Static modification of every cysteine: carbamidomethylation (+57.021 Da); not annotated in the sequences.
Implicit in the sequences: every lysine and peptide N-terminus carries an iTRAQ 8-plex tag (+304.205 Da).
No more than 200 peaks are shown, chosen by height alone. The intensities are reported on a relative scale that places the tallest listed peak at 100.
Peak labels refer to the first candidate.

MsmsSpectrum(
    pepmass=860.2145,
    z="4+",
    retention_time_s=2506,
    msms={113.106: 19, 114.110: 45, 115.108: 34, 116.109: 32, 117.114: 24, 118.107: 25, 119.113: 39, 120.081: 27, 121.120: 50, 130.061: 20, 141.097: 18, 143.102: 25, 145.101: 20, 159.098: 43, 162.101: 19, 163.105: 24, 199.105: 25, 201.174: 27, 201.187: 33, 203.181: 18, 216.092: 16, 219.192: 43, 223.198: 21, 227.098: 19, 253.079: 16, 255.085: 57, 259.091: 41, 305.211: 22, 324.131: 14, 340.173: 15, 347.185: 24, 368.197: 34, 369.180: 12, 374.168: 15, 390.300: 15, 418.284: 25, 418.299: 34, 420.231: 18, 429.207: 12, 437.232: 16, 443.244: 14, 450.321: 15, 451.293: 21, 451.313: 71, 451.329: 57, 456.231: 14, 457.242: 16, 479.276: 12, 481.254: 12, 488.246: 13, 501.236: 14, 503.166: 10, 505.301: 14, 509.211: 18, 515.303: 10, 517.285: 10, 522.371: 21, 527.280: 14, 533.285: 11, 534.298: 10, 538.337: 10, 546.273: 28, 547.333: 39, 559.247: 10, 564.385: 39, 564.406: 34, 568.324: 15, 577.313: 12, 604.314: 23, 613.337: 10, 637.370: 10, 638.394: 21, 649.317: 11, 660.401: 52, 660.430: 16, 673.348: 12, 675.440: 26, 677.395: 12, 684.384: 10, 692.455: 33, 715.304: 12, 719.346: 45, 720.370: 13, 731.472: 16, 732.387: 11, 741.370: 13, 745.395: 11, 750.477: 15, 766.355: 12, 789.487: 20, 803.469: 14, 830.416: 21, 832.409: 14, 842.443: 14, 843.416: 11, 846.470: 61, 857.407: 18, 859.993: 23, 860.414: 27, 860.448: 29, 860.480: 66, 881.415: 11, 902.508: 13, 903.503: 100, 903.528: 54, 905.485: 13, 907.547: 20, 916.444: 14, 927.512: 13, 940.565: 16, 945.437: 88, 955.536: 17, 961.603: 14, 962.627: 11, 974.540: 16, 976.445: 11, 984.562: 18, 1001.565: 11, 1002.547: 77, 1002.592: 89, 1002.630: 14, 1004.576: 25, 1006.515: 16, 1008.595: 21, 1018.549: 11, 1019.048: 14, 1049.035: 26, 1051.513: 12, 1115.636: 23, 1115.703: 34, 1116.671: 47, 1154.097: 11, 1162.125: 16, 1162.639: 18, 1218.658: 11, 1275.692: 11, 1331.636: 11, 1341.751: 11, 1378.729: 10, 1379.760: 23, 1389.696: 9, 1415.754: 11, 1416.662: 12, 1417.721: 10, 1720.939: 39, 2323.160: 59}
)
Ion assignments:
451.313  y1 +K
564.406  y2 +I
692.455  y3 +Q
907.547  y5 +SQ
1008.595  y6 +T
1049.035  y17++
2323.160  y19 +PE
1162.125  y19++
1218.658  y20++ +I
1389.696  y24++
418.299  b1 +L
547.333  b2 +E
660.430  b3 +I
731.472  b4 +A
846.470  b5 +D
903.503  b6 +G
1002.592  b7 +V
1115.636  b8 +I
1341.751  b10 +PE
675.440  y3-NH3
842.443  y12-H2O++
984.562  b7-H2O
390.300  a1
324.131  int HAD
457.242  int SQQI
559.247  int PSWTS
305.211  whole tag
113.106  tag reporter
114.110  tag reporter
115.108  tag reporter
116.109  tag reporter
117.114  tag reporter
118.107  tag reporter
119.113  tag reporter
121.120  tag reporter
Best hit: LEIADGVIPEPLGGAHADPSWTSQQIK
Match confidence: almost certain, 99%
PTMs: only the fixed ones
Chemical formula: C140[13C]14H245N39[15N]2O47

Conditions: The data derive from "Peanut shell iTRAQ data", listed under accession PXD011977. Material from Arachis hypogaea was analysed. Recorded for this sample: run type: fraction series; material: shell; extract: high-pH reversed-phase peptide fraction; itraq channels: mixed treatment conditions. Enzyme: trypsin. These spectra were measured on TripleTOF 5600.